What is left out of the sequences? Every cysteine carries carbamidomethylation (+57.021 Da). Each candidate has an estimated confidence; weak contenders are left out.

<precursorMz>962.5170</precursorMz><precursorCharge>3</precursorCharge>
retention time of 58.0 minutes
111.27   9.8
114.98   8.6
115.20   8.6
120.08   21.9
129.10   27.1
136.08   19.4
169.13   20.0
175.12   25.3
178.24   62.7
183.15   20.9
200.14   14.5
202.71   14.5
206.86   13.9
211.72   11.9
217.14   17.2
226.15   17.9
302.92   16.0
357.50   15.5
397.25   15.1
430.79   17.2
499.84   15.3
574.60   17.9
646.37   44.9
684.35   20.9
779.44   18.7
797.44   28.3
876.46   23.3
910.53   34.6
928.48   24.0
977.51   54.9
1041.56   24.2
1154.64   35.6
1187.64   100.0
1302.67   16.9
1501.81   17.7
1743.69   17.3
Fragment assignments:
imm. F: 120.08
y1: 175.12
a2: 217.14
internal PK: 226.15
y5: 646.37
internal PKDELT: 684.35
y7: 876.46
b8: 928.48
y8: 977.51
b9: 1041.56
b10: 1154.64
y10: 1187.64
y11: 1302.67
Best candidate: IMPKDELTILVQTTDPLTSE(me)PFNLR (tentative)
Observed mass: 2884.529 Da

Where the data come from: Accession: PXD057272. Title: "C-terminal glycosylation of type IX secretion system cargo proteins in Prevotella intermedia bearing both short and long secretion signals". Species sampled: Prevotella intermedia ATCC 25611 = DSM 20706. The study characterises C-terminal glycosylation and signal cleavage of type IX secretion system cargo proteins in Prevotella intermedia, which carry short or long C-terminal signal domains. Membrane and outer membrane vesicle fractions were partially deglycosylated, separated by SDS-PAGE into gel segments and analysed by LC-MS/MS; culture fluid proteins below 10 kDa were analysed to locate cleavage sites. Conditions of this sample: strain: ATCC 25611; medium: brain-heart infusion and tryptic soy broth with hemin, vitamin K and cysteine; time: 24 h growth. Protease for the digest: trypsin. Mass spectrometer: Orbitrap Fusion Lumos.